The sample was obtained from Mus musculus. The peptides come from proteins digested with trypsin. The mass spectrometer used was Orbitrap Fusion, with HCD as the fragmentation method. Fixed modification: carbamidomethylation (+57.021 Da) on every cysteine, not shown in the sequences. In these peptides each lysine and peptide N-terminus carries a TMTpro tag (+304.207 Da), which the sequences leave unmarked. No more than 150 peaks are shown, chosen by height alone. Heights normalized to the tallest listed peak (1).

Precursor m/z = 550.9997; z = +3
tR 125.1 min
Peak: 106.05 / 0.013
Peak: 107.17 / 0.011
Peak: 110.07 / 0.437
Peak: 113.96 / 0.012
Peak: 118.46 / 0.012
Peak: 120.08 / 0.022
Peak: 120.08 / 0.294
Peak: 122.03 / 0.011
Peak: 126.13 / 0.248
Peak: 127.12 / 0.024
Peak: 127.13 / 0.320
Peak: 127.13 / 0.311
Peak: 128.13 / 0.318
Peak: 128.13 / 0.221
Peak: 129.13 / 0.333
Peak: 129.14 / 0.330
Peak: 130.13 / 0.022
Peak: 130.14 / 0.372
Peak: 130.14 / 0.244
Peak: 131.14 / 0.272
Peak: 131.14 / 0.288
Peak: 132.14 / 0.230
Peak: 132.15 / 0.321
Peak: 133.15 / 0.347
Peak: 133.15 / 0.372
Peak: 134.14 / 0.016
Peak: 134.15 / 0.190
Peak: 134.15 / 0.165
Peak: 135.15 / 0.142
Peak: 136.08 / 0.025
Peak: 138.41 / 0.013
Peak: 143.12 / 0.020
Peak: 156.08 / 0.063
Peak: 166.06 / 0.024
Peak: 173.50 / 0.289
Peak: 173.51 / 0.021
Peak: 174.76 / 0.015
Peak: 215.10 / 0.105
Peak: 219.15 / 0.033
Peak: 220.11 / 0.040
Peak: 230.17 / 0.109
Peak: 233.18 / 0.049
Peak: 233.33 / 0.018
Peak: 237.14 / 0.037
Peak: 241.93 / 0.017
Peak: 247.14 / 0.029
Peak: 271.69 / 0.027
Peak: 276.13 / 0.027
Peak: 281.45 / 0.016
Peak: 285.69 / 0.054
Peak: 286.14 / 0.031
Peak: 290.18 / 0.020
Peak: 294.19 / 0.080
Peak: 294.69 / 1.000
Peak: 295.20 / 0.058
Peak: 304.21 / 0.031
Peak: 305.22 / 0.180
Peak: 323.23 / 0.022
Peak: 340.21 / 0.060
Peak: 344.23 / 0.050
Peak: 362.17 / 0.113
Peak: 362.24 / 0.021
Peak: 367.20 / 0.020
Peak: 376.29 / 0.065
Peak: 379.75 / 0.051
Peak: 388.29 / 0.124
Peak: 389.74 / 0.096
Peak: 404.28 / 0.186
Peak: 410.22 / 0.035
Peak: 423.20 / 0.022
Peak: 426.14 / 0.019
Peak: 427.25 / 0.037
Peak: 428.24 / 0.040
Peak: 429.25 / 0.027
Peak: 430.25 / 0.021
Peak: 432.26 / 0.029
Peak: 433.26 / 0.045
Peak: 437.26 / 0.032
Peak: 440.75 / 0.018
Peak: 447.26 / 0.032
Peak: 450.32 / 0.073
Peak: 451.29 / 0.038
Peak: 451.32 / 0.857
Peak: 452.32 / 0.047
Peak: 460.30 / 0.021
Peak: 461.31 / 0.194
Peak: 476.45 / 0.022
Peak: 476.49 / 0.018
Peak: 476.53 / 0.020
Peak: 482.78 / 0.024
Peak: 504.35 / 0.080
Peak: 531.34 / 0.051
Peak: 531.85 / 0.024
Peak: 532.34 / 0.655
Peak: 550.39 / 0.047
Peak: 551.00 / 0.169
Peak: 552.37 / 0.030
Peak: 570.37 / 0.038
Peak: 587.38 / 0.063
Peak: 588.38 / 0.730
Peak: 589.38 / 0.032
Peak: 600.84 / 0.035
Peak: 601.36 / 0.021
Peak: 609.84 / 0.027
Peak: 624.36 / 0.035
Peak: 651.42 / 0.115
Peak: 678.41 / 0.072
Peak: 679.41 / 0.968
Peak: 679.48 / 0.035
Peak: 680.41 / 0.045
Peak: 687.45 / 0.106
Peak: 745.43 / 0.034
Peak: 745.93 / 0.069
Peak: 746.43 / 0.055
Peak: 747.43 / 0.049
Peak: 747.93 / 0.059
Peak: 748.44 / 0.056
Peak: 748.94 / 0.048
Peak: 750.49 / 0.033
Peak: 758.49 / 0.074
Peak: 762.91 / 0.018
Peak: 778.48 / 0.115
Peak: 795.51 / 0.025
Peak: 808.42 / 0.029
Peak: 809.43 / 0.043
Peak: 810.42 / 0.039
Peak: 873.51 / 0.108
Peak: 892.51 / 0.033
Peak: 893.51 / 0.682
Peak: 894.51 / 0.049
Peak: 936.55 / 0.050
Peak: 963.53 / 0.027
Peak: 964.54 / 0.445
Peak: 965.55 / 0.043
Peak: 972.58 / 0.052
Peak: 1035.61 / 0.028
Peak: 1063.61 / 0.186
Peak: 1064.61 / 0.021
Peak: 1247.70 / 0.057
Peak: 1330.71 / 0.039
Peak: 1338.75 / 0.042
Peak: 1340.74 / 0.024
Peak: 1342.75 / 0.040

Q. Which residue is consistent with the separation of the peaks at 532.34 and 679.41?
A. Observed difference: 147.07. Matching residue: phenylalanine (F). Residue mass: 147.07.

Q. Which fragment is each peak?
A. imm. H (110.07) | imm. F (120.08) | reporter (126.13) | reporter (127.12) | reporter (127.13) | reporter (127.13) | reporter (128.13) | reporter (128.13) | reporter (129.13) | reporter (129.14) | reporter (130.13) | reporter (130.14) | reporter (130.14) | reporter (131.14) | reporter (131.14) | reporter (132.14) | reporter (132.15) | reporter (133.15) | reporter (133.15) | reporter (134.14) | reporter (134.15) | reporter (134.15) | reporter (135.15) | VD internal (215.10) | FV-CO internal (219.15) | VH internal (237.14) | FV internal (247.14) | GAF internal (276.13) | VDA internal (286.14) | y(2)^2+ (294.69) | y(2)^2+ 13C (295.20) | whole tag (305.22) | y(3)^2+ (344.23) | FVD internal (362.17) | a(1) (376.29) | y(4)^2+ (379.75) | b(1) (404.28) | DAVH internal (423.20) | y(5)^2+ (437.26) | y(1) (451.32) | y(1) 13C (452.32) | b(2) (461.31) | a(3) (504.35) | b(3) (532.34) | precursor^3+ (551.00) | y(2)-H2O (570.37) | y(2) (588.38) | y(2) 13C (589.38) | b(9)^2+ (600.84) | y(9)^2+ (624.36) | a(4) (651.42) | b(4) (679.41) | b(4) 13C (680.41) | y(3) (687.45) | a(5) (750.49) | y(4) (758.49) | b(5) (778.48) | y(5) (873.51) | b(6) (893.51) | b(6) 13C (894.51) | a(7) (936.55) | b(7) (964.54) | b(7) 13C (965.55) | y(6) (972.58) | b(8) (1063.61) | b(8) 13C (1064.61)

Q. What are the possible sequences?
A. VGAFVDAVHK
Probability: 99%

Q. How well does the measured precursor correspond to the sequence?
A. theoretical_mz=550.9990; error=+1.4 ppm.

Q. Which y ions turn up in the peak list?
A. y1, y2, y3, y4, y5, y6 and y9.

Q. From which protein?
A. Uroporphyrinogen decarboxylase (Urod, P70697), residues 350 to 359.

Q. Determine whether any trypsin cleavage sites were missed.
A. No, none.